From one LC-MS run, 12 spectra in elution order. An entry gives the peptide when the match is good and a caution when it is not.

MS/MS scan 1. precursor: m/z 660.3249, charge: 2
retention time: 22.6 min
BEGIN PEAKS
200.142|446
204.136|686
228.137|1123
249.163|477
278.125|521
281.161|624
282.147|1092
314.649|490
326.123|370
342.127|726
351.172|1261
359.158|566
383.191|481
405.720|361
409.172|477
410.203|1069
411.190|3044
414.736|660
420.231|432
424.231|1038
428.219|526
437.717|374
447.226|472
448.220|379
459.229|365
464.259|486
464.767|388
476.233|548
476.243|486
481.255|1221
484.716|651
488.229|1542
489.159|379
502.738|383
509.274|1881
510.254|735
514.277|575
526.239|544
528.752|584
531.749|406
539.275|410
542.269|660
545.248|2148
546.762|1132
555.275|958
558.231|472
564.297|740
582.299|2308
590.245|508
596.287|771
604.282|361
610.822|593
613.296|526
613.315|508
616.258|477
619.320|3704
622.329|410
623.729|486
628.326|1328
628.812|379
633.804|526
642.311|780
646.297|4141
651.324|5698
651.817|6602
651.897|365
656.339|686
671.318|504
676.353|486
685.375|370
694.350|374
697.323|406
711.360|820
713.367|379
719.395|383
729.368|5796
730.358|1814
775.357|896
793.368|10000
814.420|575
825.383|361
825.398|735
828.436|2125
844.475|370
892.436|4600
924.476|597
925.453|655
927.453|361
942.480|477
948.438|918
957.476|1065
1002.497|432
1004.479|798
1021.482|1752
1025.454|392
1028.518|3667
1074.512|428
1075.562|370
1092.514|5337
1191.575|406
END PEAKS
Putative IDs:
  QVAEVFTGHM(ox)GK (99%)
Mods: oxidation on M10; Theoretical neutral mass: 1318.6340 Da; Backbone bonds with an ion: 10 of 11; Organism: Homo sapiens
Ions assigned: y2 = 204.136, y3 = 351.172, y4 = 488.229, y5 = 545.248, y6 = 646.297, y7 = 793.368, y8 = 892.436, y9 = 1021.482, y10 = 1092.514, y10++ = 546.762, y11 = 1191.575, y11++ = 596.287, b2 = 228.137, b4 = 428.219, y4-CH4SO = 424.231, y5-CH4SO = 481.255, y6-CH4SO = 582.299, y6-H2O++ = 314.649, y7-CH4SO = 729.368, y7-H2O = 775.357, y8-CH4SO = 828.436, y8-H2O++ = 437.717, y9-CH4SO = 957.476, y9-NH3++ = 502.738, y10-CH4SO = 1028.518, y10-H2O = 1074.512, y11-CH4SO++ = 564.297, b3-H2O = 281.161, b3-NH3 = 282.147, b4-H2O = 410.203, b4-NH3 = 411.190, b5-H2O = 509.274, b5-NH3 = 510.254, b6-H2O = 656.339, b8-H2O = 814.420, b9-H2O++ = 476.233, a2 = 200.142, parent-CH4SO++ = 628.326, parent-H2O++ = 651.324, parent-NH3++ = 651.817, int(AEVF) = 447.226

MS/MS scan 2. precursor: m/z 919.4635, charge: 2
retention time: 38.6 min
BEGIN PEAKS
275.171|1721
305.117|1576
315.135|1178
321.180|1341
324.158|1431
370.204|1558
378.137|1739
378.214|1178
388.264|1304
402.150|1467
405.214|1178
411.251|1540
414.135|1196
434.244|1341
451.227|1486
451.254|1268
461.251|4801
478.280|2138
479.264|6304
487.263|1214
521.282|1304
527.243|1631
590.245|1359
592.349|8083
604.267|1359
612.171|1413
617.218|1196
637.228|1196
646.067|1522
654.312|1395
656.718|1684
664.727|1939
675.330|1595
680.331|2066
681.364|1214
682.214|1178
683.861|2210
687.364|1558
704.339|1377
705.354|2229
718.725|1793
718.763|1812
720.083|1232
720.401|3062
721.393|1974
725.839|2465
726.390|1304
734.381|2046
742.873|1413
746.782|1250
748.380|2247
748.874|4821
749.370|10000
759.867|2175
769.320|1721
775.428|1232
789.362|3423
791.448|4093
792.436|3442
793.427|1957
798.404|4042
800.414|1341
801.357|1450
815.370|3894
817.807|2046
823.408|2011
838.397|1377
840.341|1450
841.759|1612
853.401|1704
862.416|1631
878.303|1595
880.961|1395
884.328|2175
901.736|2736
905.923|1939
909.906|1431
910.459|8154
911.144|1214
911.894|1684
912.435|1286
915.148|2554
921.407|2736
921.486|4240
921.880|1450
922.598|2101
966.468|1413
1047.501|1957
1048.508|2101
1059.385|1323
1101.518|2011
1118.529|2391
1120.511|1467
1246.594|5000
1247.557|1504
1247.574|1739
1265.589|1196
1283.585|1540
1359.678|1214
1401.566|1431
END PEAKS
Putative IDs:
  EIVHIQAGQC(pam)GN(deam)QIGAK (50%)
  EIVHIQAGQC(pam)GNQ(deam)IGAK (45%)
Ions assigned under the best match: y3 = 275.171, y4 = 388.264, y8 = 862.416, y10 = 1047.501, y11 = 1118.529, y12 = 1246.594, y13 = 1359.678, y13++ = 680.331, y14++ = 748.874, y15++ = 798.404, b4 = 479.264, b5 = 592.349, b6 = 720.401, b7 = 791.448, b13++ = 725.839, y11-NH3 = 1101.518, b4-H2O = 461.251, parent-H2O++ = 910.459, int(VHIQ) = 478.280, y10 M+1 = 1048.508

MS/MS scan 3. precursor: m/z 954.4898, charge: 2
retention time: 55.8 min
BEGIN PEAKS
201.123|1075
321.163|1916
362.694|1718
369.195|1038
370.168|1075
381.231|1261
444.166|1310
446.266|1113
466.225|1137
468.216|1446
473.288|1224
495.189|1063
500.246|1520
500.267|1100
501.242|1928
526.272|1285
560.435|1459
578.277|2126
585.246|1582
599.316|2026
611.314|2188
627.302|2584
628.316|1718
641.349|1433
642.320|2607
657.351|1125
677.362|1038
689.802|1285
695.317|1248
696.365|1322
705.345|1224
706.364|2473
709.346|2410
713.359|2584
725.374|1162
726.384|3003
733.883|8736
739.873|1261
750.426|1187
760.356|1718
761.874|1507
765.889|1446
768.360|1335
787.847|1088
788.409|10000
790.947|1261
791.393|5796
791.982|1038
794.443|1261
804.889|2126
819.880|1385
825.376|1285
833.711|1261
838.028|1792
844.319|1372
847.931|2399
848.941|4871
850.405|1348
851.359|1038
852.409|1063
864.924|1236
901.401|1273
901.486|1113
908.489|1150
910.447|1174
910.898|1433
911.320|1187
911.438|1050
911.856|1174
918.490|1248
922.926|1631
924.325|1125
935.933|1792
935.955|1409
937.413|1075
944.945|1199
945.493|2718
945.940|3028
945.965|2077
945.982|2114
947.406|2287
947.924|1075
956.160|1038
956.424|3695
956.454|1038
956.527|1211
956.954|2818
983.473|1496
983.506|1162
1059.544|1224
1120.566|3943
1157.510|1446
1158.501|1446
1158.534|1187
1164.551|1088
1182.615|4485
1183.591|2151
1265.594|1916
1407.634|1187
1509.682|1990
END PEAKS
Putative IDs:
  VNIN(deam)GGAVSLGHPIGMSGAR (30%)
Ions assigned: y6 = 578.277, y8 = 788.409, y12 = 1182.615, y13++ = 641.349, y16++ = 733.883, y17++ = 791.393, y18++ = 847.931, b7 = 627.302, b8 = 726.384, b11 = 983.506, b12 = 1120.566, y15-H2O++ = 696.365, y16-NH3++ = 725.374, b8-NH3 = 709.346, b10-H2O = 908.489, b14-NH3++ = 657.351, a7 = 599.316, parent-H2O++ = 945.493, parent-NH3++ = 945.982

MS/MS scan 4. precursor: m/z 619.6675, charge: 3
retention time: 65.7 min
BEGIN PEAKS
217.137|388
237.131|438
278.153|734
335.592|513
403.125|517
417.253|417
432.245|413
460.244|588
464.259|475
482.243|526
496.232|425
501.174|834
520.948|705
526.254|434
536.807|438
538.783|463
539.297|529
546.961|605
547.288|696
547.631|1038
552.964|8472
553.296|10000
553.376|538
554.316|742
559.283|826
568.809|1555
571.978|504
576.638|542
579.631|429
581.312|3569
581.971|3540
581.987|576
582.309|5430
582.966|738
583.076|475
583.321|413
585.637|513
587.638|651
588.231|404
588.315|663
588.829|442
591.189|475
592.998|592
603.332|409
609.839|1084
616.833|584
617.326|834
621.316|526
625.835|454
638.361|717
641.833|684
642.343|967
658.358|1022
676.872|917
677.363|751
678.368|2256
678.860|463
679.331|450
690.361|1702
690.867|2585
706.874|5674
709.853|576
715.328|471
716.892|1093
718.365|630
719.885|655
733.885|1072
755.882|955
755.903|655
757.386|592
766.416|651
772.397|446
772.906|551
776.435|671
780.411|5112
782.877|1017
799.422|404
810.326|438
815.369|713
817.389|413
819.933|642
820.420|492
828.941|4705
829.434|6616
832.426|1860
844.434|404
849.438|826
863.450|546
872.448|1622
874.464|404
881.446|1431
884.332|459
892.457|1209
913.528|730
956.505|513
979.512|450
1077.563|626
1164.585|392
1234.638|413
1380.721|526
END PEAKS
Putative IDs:
  ISPFGHGLRPVDVGFMK (99%)
Mods: none; Theoretical neutral mass: 1855.9767 Da; Backbone bonds with an ion: 11 of 16; Organism: Homo sapiens
Ions assigned: y2 = 278.153, y4 = 482.243, y5 = 581.312, y8 = 892.457, y11++ = 609.839, y12++ = 678.368, y13++ = 706.874, y14++ = 780.411, y15++ = 828.941, y15+++ = 552.964, y16++ = 872.448, y16+++ = 581.971, b14++ = 716.892, y8-H2O = 874.464, y15-H2O++ = 819.933, y15-NH3++ = 820.420, y16-H2O++ = 863.450, b6-H2O = 621.316, int(PFGHG) = 496.232, y15+++ M+1 = 553.296, y16+++ M+1 = 582.309

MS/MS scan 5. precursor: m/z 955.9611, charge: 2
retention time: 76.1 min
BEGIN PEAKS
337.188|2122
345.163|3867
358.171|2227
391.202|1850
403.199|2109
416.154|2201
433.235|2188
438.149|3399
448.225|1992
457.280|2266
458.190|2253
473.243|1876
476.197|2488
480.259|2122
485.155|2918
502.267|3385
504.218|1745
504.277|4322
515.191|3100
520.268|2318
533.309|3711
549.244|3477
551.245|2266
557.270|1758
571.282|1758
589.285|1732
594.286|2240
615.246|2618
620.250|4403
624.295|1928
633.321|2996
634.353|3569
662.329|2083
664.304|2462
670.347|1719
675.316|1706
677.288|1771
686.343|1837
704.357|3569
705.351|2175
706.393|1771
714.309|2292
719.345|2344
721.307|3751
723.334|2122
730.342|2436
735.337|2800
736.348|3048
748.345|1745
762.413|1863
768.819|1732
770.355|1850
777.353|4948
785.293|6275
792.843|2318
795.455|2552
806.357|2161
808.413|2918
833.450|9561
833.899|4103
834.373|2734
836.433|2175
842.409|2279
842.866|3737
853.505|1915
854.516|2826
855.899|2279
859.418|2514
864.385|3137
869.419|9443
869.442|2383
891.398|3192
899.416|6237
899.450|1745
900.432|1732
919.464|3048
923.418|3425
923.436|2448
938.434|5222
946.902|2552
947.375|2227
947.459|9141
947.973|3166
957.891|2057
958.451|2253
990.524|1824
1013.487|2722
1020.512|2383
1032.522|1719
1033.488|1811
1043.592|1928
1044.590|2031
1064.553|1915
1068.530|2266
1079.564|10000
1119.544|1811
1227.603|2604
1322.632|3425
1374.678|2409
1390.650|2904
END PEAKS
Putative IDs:
  AVC(pam)MLSNTTAIAEAW(diox)AR (35%)
Ions assigned: y5 = 664.304, y6 = 735.337, y8 = 919.464, y9 = 1020.512, y12 = 1322.632, b3 = 345.163, b4 = 476.197, b5 = 589.285, b8 = 891.398, b4-H2O = 458.190, b5-H2O = 571.282, parent-NH3++ = 947.459

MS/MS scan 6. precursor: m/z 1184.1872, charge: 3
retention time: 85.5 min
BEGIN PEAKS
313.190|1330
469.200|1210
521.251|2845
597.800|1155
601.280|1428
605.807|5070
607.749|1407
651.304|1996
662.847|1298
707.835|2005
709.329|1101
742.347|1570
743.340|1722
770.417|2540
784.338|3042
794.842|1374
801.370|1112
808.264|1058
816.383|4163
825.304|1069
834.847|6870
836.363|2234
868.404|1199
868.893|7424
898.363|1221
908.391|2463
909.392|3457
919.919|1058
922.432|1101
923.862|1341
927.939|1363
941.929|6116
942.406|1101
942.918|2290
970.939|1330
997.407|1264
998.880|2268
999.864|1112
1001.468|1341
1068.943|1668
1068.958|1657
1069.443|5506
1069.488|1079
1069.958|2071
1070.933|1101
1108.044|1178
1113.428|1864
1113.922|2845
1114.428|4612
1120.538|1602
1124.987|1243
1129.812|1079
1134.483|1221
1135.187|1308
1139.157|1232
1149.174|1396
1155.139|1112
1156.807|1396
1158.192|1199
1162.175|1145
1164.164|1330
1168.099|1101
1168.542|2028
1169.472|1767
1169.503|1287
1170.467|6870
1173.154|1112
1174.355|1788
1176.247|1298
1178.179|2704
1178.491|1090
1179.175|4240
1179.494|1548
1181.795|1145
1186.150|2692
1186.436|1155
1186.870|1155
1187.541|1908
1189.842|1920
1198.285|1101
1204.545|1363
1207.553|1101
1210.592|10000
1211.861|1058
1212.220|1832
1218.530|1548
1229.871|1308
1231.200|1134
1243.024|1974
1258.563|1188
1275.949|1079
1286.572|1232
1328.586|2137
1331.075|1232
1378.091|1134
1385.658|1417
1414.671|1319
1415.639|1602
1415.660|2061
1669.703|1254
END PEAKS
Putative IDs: unassigned

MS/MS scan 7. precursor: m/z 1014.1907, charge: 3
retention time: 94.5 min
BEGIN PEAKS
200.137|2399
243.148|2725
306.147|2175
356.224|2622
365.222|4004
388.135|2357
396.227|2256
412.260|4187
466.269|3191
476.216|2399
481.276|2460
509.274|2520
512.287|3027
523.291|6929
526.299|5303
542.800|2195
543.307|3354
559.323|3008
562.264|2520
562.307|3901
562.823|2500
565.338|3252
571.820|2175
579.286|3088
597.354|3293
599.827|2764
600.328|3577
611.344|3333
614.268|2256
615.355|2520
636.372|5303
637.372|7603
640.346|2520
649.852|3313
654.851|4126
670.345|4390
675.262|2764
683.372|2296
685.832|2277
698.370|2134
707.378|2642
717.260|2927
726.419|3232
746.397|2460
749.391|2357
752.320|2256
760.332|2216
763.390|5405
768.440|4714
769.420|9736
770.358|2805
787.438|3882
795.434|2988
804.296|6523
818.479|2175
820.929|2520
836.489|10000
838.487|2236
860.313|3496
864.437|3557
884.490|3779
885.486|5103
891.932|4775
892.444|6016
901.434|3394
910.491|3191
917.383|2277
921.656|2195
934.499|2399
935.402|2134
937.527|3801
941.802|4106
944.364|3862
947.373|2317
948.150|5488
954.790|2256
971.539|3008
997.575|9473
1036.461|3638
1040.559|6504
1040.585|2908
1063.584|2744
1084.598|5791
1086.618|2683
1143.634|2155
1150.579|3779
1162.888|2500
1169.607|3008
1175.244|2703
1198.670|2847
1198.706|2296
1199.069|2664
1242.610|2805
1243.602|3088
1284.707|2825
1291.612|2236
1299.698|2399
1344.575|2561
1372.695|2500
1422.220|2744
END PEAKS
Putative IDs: no peptide assigned

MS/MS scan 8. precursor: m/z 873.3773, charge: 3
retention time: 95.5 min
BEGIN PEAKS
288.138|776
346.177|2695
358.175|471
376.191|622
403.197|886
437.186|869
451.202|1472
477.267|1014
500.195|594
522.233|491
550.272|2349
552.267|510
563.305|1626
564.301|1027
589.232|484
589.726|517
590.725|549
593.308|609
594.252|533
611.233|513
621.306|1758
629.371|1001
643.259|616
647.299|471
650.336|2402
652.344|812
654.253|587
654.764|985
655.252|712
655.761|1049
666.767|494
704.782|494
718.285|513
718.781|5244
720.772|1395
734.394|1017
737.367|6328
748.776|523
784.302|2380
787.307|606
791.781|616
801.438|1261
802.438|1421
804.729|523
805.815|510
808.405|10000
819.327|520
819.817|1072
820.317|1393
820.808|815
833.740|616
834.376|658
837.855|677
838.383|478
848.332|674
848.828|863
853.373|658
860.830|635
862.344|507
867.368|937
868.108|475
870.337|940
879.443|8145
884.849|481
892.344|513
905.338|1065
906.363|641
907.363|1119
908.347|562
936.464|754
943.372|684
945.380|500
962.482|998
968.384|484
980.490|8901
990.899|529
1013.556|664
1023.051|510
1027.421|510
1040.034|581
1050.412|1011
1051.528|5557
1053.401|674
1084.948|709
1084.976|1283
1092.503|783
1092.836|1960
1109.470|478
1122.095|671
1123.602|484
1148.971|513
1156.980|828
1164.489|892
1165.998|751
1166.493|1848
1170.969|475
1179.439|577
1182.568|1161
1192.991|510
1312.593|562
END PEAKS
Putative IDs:
  LC(pam)YVALDFEQEM(ox)ATAASSSSLEK, carrying a calcium ion in place of two protons (+37.947 Da) at an undetermined site (90%)
Ions assigned: y5 = 563.305, y6 = 650.336, y7 = 737.367, y8 = 808.405, y9 = 879.443, y10 = 980.490, y11 = 1051.528, y21++ = 1165.998, b2 = 288.138, b3 = 451.202, b4 = 550.272, b5 = 621.306, b6 = 734.394, y10-H2O = 962.482, y18-NH3++ = 990.899, a5 = 593.308, int(C(pam)YV) = 437.186, y21++ M+1 = 1166.493

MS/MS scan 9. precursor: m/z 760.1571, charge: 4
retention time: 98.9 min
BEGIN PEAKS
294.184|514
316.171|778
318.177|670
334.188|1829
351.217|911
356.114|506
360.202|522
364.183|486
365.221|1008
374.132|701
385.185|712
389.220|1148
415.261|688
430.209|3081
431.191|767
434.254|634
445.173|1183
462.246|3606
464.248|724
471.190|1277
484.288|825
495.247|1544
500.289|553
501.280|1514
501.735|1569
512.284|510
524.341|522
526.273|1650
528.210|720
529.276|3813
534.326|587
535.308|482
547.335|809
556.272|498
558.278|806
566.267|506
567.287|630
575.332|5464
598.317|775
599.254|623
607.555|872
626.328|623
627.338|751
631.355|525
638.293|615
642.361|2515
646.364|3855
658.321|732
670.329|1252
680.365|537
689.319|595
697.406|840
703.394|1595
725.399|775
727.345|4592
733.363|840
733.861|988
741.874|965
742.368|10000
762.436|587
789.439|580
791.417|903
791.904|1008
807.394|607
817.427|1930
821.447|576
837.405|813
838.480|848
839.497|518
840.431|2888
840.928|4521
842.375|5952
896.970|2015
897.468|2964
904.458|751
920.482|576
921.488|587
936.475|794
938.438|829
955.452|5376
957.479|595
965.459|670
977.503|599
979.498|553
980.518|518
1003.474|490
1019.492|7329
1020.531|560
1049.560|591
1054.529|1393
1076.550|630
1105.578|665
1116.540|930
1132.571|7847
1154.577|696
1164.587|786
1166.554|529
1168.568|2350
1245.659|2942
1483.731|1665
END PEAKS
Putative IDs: unknown

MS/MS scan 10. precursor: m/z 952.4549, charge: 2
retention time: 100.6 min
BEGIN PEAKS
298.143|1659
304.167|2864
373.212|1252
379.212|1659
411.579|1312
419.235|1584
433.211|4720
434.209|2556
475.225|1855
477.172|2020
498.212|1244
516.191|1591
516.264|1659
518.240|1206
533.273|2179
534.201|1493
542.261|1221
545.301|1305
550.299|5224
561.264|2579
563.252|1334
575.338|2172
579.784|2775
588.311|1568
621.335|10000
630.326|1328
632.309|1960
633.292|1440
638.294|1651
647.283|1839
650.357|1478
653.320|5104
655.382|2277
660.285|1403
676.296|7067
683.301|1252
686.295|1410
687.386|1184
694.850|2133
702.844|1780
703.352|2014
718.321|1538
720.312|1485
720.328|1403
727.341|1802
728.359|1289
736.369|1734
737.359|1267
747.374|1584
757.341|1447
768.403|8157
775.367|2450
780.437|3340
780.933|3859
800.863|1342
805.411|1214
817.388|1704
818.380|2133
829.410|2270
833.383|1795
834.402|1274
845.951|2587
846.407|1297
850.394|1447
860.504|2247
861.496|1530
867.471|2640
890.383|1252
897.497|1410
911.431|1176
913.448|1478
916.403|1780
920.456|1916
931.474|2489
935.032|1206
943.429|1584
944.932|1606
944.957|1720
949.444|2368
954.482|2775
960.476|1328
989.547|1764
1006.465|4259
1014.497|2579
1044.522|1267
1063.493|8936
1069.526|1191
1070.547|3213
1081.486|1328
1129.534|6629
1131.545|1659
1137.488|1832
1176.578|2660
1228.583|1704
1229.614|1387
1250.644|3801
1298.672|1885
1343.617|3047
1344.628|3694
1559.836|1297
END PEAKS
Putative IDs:
  FGVEQDVDM(ox)VFAS(fo)FIR (85%)
Mods: oxidation on M9 and formylation on S13; Theoretical neutral mass: 1902.8822 Da; Backbone bonds with an ion: 11 of 15; Organism: Homo sapiens
Ions assigned: y4 = 550.299, y5 = 621.335, y6 = 768.403, y7 = 867.471, y8 = 1014.497, y9 = 1129.534, y10 = 1228.583, y11 = 1343.617, y13++ = 800.863, y14++ = 850.394, b3 = 304.167, b4 = 433.211, b5 = 561.264, b6 = 676.296, b7 = 775.367, b8 = 890.383, y4-NH3 = 533.273, y12-H2O++ = 727.341, b7-H2O = 757.341, parent-H2O++ = 943.429, y11 M+1 = 1344.628

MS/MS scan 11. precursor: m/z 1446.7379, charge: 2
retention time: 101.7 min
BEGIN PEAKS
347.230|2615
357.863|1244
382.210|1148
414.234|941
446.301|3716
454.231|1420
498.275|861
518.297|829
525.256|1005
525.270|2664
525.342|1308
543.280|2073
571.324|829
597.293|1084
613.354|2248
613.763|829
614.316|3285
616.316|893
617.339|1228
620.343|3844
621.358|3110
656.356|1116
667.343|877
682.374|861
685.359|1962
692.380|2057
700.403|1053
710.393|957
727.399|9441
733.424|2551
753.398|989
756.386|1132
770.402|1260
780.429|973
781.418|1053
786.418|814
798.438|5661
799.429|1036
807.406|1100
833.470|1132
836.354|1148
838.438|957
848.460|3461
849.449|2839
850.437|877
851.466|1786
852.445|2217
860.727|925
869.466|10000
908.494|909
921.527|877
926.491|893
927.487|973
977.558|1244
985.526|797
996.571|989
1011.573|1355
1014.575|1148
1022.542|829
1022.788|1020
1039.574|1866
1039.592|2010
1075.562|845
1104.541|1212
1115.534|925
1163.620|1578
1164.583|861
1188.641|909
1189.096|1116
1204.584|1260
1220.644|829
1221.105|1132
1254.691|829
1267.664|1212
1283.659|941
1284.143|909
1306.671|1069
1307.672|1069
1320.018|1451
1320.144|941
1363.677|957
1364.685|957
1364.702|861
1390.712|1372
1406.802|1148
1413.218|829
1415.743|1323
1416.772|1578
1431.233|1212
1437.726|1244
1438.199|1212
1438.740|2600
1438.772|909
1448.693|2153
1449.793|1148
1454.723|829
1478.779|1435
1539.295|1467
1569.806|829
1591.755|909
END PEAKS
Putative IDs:
  NLVSEAIAAGIFNDLGSGSN(deam)IDLC(pam)VISK (65%)
  NLVSEAIAAGIFN(deam)DLGSGSNIDLC(pam)VISK (20%)
  NLVSEAIAAGIFNDLGSGSNIDLC(pam)VISK at M+1 (5%)
Organism: Homo sapiens
Ions assigned under the best match: y3 = 347.230, y4 = 446.301, y5 = 620.343, y6 = 733.424, y7 = 848.460, y10 = 1163.620, y12 = 1307.672, y13 = 1364.685, y25++ = 1283.659, b4 = 414.234, b5 = 543.280, b6 = 614.316, b7 = 727.399, b8 = 798.438, b9 = 869.466, b10 = 926.491, b11 = 1039.574, b14 = 1415.743, b5-H2O = 525.270, b6-NH3 = 597.293, b8-H2O = 780.429, b8-NH3 = 781.418, b9-H2O = 851.466, b9-NH3 = 852.445, b10-H2O = 908.494, b11-NH3 = 1022.542, parent-H2O++ = 1437.726, parent-NH3++ = 1438.199, b10 M+1 = 927.487

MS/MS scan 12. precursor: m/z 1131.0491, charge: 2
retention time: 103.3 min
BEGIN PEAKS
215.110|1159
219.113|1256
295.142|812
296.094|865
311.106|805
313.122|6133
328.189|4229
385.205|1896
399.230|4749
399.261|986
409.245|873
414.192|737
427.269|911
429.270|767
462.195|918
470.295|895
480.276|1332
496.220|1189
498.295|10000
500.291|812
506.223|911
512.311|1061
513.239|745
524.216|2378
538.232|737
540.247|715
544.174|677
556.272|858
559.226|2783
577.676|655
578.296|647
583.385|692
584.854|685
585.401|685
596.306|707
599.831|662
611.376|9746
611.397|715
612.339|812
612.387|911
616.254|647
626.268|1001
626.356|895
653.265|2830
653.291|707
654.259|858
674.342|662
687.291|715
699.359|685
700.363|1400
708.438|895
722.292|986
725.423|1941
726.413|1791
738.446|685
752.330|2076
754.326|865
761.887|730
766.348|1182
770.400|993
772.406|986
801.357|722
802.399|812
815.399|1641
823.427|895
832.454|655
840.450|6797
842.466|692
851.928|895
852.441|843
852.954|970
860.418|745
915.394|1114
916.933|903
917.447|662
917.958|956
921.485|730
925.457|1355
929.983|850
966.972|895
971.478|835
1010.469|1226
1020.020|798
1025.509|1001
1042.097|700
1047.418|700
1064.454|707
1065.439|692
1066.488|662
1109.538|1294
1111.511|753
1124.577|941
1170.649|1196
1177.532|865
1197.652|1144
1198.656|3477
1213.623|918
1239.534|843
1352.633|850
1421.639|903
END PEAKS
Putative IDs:
  VDIVAINDPFIDLNYM(ox)VYM (99%)
Mods: oxidation on M16; Theoretical neutral mass: 2260.0796 Da; Backbone bonds with an ion: 10 of 18; Organism: Homo sapiens
Ions assigned: y2 = 313.122, y4 = 559.226, y5 = 722.292, y8 = 1064.454, y9 = 1177.532, y11 = 1421.639, b3 = 328.189, b5 = 498.295, b6 = 611.376, b7 = 725.423, b8 = 840.450, b11 = 1197.652, y8-NH3 = 1047.418, b4-H2O = 409.245, b5-H2O = 480.276, b8-NH3 = 823.427, a6 = 583.385, int(DLNY) = 506.223, int(NYM(ox)V) = 524.216, int(LNYM(ox)) = 538.232

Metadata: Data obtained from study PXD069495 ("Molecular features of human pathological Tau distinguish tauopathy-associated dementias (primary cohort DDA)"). Species of origin: Homo sapiens. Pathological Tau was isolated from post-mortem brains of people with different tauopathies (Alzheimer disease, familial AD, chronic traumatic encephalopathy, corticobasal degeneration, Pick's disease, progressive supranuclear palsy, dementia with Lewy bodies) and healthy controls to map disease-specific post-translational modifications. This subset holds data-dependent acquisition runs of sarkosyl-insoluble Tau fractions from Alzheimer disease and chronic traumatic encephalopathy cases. Conditions of this sample: material: cerebral cortex; clinical group: chronic traumatic encephalopathy; extract: sarkosyl-insoluble fraction. Cleavage enzyme: trypsin. The mass spectrometer was timsTOF Pro.